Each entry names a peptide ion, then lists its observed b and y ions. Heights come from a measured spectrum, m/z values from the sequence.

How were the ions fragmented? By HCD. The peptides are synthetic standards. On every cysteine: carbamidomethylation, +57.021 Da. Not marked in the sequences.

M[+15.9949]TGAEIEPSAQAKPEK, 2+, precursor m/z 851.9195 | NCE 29
* 147.11 -> 3.0 (y1+)
* 249.09 -> 30.0 (b2+)
* 276.16 -> 2.0 (y2+)
* 306.11 -> 9.0 (b3+)
* 373.21 -> 42.0 (y3+)
* 377.15 -> 19.0 (b4+)
* 478.26 -> 3.0 (y9++)
* 501.30 -> 9.0 (y4+)
* 506.19 -> 27.0 (b5+)
* 542.79 -> 1.0 (y10++)
* 572.34 -> 7.0 (y5+)
* 599.33 -> 1.0 (y11++)
* 619.28 -> 11.0 (b6+)
* 663.85 -> 1.0 (y12++)
* 699.37 -> 2.0 (y13++)
* 700.40 -> 5.0 (y6+)
* 727.88 -> 9.0 (y14++)
* 748.32 -> 13.0 (b7+)
* 771.44 -> 4.0 (y7+)
* 778.40 -> 3.0 (y15++)
* 858.47 -> 3.0 (y8+)
* 955.52 -> 100.0 (y9+)
* 1003.44 -> 1.0 (b10+)
* 1084.56 -> 49.0 (y10+)
* 1131.50 -> 2.0 (b11+)
* 1197.65 -> 31.0 (y11+)
* 1202.54 -> 3.0 (b12+)
* 1326.69 -> 19.0 (y12+)
* 1330.63 -> 3.0 (b13+)
* 1397.73 -> 6.0 (y13+)
* 1454.75 -> 12.0 (y14+)
* 1555.80 -> 2.0 (y15+)

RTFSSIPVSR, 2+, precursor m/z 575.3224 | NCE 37
* 175.12 -> 100.0 (y1+)
* 258.16 -> 2.0 (b2+)
* 262.15 -> 6.0 (y2+)
* 395.22 -> 2.0 (b7++)
* 405.22 -> 2.0 (b3+)
* 458.27 -> 30.0 (y4+)
* 492.26 -> 3.0 (b4+)
* 571.36 -> 8.0 (y5+)
* 658.39 -> 14.0 (y6+)
* 692.37 -> 75.0 (b6+)
* 745.42 -> 22.0 (y7+)
* 789.43 -> 2.0 (b7+)
* 888.49 -> 14.0 (b8+)
* 892.49 -> 35.0 (y8+)
* 975.53 -> 18.0 (b9+)
* 993.54 -> 44.0 (y9+)

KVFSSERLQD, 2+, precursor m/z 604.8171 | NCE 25
* 228.17 -> 38.0 (b2+)
* 262.10 -> 5.6 (y2+)
* 375.19 -> 2.8 (y3+)
* 375.24 -> 12.7 (b3+)
* 462.27 -> 4.2 (b4+)
* 474.27 -> 1.4 (b8++)
* 491.24 -> 4.2 (y8++)
* 531.29 -> 7.0 (y4+)
* 538.30 -> 47.9 (b9++)
* 540.77 -> 1.4 (y9++)
* 549.30 -> 2.8 (b5+)
* 660.33 -> 7.0 (y5+)
* 678.35 -> 2.8 (b6+)
* 747.36 -> 12.7 (y6+)
* 834.40 -> 29.6 (y7+)
* 947.53 -> 4.2 (b8+)
* 981.46 -> 100.0 (y8+)
* 1080.53 -> 39.4 (y9+)

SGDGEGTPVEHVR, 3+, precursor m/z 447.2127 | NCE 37
* 145.06 -> 49.0 (b2+)
* 175.12 -> 25.0 (y1+)
* 206.13 -> 3.0 (y3++)
* 260.09 -> 12.0 (b3+)
* 274.19 -> 13.0 (y2+)
* 317.11 -> 2.0 (b4+)
* 320.18 -> 4.0 (y5++)
* 368.71 -> 59.0 (y6++)
* 411.25 -> 41.0 (y3+)
* 419.23 -> 3.0 (y7++)
* 540.29 -> 64.0 (y4+)
* 639.36 -> 37.0 (y5+)
* 736.41 -> 100.0 (y6+)
* 837.46 -> 3.0 (y7+)
* 894.48 -> 14.0 (y8+)

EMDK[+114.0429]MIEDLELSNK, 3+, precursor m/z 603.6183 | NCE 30
* 147.11 -> 15.0 (y1+)
* 261.09 -> 5.0 (b2+)
* 261.16 -> 28.0 (y2+)
* 348.19 -> 62.0 (y3+)
* 352.20 -> 7.0 (y6++)
* 461.27 -> 79.0 (y4+)
* 474.24 -> 3.0 (y8++)
* 530.78 -> 3.0 (y9++)
* 590.31 -> 100.0 (y5+)
* 596.30 -> 2.0 (y10++)
* 618.26 -> 5.0 (b4+)
* 703.40 -> 52.0 (y6+)
* 717.37 -> 8.0 (y11++)
* 749.30 -> 18.0 (b5+)
* 774.88 -> 9.0 (y12++)
* 818.43 -> 99.0 (y7+)
* 862.38 -> 9.0 (b6+)
* 947.47 -> 96.0 (y8+)
* 991.42 -> 3.0 (b7+)
* 1060.55 -> 19.0 (y9+)
* 1106.45 -> 9.0 (b8+)
* 1191.59 -> 9.0 (y10+)

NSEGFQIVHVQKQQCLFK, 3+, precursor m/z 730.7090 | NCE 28
* 147.11 -> 3.0 (y1+)
* 202.08 -> 35.0 (b2+)
* 294.18 -> 5.0 (y2+)
* 331.12 -> 14.0 (b3+)
* 388.15 -> 4.0 (b4+)
* 407.27 -> 2.0 (y3+)
* 476.26 -> 2.0 (y7++)
* 535.21 -> 2.0 (b5+)
* 540.29 -> 1.0 (y8++)
* 567.30 -> 3.0 (y4+)
* 589.82 -> 4.0 (y9++)
* 658.35 -> 23.0 (y10++)
* 695.35 -> 4.0 (y5+)
* 707.88 -> 19.0 (y11++)
* 764.43 -> 21.0 (y12++)
* 823.41 -> 6.0 (y6+)
* 828.46 -> 28.0 (y13++)
* 901.99 -> 23.0 (y14++)
* 930.50 -> 100.0 (y15++)
* 951.51 -> 5.0 (y7+)
* 995.02 -> 55.0 (y16++)
* 1038.54 -> 12.0 (y17++)
* 1079.57 -> 6.0 (y8+)
* 1178.64 -> 5.0 (y9+)
* 1315.69 -> 6.0 (y10+)
* 1414.76 -> 2.0 (y11+)

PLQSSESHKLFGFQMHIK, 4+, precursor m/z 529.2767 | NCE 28
* 147.11 -> 72.7 (y1+)
* 211.14 -> 100.0 (b2+)
* 260.20 -> 45.5 (y2+)
* 328.68 -> 9.1 (y5++)
* 339.20 -> 36.4 (b3+)
* 397.26 -> 27.3 (y3+)
* 402.22 -> 27.3 (y6++)
* 430.73 -> 9.1 (y7++)
* 462.59 -> 9.1 (y11+++)
* 486.92 -> 36.4 (b13+++)
* 491.60 -> 54.5 (y12+++)
* 528.30 -> 100.0 (y4+)
* 529.60 -> 100.0 (b14+++)
* 554.29 -> 18.2 (b10++)
* 592.63 -> 63.6 (y15+++)
* 618.97 -> 36.4 (b16+++)
* 624.85 -> 27.3 (y10++)
* 635.32 -> 81.8 (y16+++)
* 642.31 -> 9.1 (b6+)
* 656.35 -> 100.0 (y5+)
* 673.02 -> 72.7 (y17+++)
* 693.38 -> 27.3 (y11++)
* 729.87 -> 36.4 (b13++)
* 736.90 -> 36.4 (y12++)
* 793.90 -> 9.1 (b14++)
* 801.42 -> 9.1 (y13++)
* 803.42 -> 27.3 (y6+)
* 844.93 -> 27.3 (y14++)
* 860.44 -> 54.5 (y7+)
* 888.45 -> 81.8 (y15++)
* 1007.51 -> 27.3 (y8+)

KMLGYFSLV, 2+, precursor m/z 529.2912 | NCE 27
* 118.09 -> 63.0 (y1+)
* 231.17 -> 32.0 (y2+)
* 318.20 -> 5.0 (y3+)
* 373.23 -> 8.0 (b3+)
* 414.21 -> 9.0 (b7++)
* 430.25 -> 4.0 (b4+)
* 465.27 -> 5.0 (y4+)
* 593.31 -> 24.0 (b5+)
* 740.38 -> 27.0 (b6+)
* 827.41 -> 100.0 (b7+)
* 940.50 -> 97.0 (b8+)

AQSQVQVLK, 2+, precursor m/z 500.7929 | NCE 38
* 147.11 -> 69.1 (y1+)
* 200.10 -> 100.0 (b2+)
* 260.20 -> 64.2 (y2+)
* 287.14 -> 11.1 (b3+)
* 359.27 -> 54.3 (y3+)
* 487.32 -> 43.2 (y4+)
* 586.39 -> 42.0 (y5+)
* 714.45 -> 9.9 (y6+)
* 801.48 -> 65.4 (y7+)

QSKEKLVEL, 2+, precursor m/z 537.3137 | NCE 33
* 132.10 -> 100.0 (y1+)
* 216.10 -> 20.8 (b2+)
* 261.14 -> 50.0 (y2+)
* 360.21 -> 16.7 (y3+)
* 429.77 -> 16.7 (y7++)
* 471.77 -> 62.5 (b8++)
* 473.24 -> 16.7 (b4+)
* 473.30 -> 8.3 (y4+)
* 714.41 -> 16.7 (b6+)
* 730.43 -> 33.3 (y6+)
* 813.48 -> 25.0 (b7+)
* 858.53 -> 41.7 (y7+)
* 942.53 -> 12.5 (b8+)
* 945.56 -> 25.0 (y8+)